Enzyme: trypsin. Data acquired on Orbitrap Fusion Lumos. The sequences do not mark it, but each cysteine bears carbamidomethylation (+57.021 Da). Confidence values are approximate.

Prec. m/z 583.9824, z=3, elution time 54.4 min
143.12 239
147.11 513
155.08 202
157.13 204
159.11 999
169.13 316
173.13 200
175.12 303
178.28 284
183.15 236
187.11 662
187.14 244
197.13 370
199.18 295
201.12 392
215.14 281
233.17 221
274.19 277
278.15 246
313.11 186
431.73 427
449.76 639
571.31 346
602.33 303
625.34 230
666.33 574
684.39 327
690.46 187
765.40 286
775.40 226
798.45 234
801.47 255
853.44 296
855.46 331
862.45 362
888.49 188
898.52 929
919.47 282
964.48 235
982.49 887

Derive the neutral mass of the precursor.
M = (m/z − 1.00728) × 3 = 1748.925 Da.

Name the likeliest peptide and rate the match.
{"IAKEEIFGPVM[+15.9949]QIMK": "very likely", "IAKEEIFGPVMQIM[+15.9949]K": "long shot"}

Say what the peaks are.
  666.33 y5
  147.11 y1
  431.73 y7^2
  862.45 y7
  571.31 b5
  684.39 b6
  602.33 y5-64
  765.40 y6
  919.47 y8
  278.15 y2
  798.45 y7-64
  157.13 a2
  888.49 b8

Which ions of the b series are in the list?
b5, b6 and b8.

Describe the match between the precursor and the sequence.
The calculated m/z equals 583.9808; accordingly, the error equals +2.8 ppm.

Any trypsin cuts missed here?
Cleavage did not occur after K3; the total is 1.